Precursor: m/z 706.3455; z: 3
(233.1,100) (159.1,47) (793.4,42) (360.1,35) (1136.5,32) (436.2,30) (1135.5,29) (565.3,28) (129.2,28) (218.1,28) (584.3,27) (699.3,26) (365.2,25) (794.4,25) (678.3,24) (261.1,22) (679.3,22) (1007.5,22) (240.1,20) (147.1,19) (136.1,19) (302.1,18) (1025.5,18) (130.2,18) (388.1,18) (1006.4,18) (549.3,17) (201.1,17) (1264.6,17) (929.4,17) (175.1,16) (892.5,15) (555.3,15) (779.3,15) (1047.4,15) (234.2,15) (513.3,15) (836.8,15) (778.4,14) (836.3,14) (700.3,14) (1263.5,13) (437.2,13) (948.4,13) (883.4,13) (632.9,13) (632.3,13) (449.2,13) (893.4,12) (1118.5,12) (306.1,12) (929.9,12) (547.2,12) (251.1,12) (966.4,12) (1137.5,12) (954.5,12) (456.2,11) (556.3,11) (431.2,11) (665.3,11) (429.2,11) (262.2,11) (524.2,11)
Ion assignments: 147.1: y1 +K, 218.1: y2 +A, 365.2: y3 +F, 436.2: y4 +A, 565.3: y5 +E, 678.3: y6 +I, 793.4: y7 +D, 892.5: y8 +V, 1006.4: y9 +N, 1135.5: y10 +E, 1263.5: y11 +K, 632.3: y11++, 778.4: y13++ +YE, 261.1: b2 +IF, 201.1: y2-NH3, 1118.5: y10-NH3, 429.2: b3-H2O, 233.1: a2, 954.5: a7, 547.2: y5-H2O or b8-H2O++, 836.3: b6-H2O or y14++, 136.1: imm Y, 159.1: imm W, 794.4: y7 iso1
Proposed peptide: IFWDYEKENVDIEAFAK
Posterior probability: 0.99
Other possibilities: none
Modified residues: none
Mass error: -0.3 ppm
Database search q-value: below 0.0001
Protein match: Succinylglutamate desuccinylase/aspartoacylase (Tery_3439, Q10YZ2)
Species: Trichodesmium erythraeum
Measured neutral mass: 2116.015 Da
Stretches of unproven order: I1-F2, W3-D4, Y5-E6

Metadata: Sample species: Trichodesmium erythraeum IMS101. The peptides come from proteins digested with trypsin. Acquired on Orbitrap Fusion. Fragment masses are of low resolution, good to about 0.5 m/z.